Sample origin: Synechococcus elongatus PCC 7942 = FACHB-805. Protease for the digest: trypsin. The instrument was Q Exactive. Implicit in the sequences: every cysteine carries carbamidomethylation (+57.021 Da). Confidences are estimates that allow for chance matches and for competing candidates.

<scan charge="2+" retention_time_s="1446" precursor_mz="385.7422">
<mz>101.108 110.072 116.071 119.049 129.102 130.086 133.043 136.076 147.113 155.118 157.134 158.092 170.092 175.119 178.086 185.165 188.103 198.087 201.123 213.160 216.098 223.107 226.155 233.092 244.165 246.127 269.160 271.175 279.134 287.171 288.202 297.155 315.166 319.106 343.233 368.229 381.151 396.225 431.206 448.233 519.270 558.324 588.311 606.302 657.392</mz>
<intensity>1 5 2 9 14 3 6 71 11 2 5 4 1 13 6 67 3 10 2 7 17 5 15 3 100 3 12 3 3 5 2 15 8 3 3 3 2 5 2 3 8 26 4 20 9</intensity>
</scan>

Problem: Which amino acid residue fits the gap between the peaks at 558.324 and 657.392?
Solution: Here the gap is 99.068, a match for valine (V) with its residue mass of 99.068.

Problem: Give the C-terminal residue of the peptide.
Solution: K = lysine.

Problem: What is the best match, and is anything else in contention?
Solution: IVGGTVPK, very high, 98%

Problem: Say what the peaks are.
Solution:
101.108 → imm. K
129.102 → y1-H2O
130.086 → y1-NH3
147.113 → y1
185.165 → a2
198.087 → internal GGT-H2O
201.123 → internal TV
213.160 → b2
216.098 → internal GGT
226.155 → y2-H2O
244.165 → y2
315.166 → internal VGGT
343.233 → y3
558.324 → y6
657.392 → y7

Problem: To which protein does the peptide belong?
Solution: Elongation factor G (fusA, Q31PV4), residues 528 to 535.